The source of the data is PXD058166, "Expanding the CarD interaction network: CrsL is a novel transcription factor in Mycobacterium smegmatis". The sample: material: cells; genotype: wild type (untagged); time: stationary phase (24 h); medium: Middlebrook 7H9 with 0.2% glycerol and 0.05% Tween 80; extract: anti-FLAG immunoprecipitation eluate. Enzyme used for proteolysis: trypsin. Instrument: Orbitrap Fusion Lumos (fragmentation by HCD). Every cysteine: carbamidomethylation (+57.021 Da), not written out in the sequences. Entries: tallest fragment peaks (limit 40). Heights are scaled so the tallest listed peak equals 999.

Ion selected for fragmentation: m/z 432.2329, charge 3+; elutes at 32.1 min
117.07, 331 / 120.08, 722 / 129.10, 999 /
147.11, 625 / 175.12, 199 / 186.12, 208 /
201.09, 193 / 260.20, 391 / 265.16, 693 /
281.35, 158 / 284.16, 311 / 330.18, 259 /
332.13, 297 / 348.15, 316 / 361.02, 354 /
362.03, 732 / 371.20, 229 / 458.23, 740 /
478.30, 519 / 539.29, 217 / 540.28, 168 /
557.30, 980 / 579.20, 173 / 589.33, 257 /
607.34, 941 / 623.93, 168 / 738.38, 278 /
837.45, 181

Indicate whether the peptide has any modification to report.
No, there is none to report.

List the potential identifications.
SGGKQVMEAFLK (99%)

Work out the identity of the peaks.
129.10  y1-H2O
557.30  b6
607.34  y5
458.23  b5
120.08  immonium F
147.11  y1
478.30  y4
260.20  y2
117.07  a2
348.15  internal EAF
332.13  internal MEA
738.38  y6
330.18  b4
589.33  y5-H2O
371.20  internal GGKQ
539.29  b6-H2O
186.12  internal GK
201.09  internal EA
837.45  y7
540.28  b6-NH3

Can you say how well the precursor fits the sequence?
m/z (calc) = 432.2323; error = +1.4 ppm.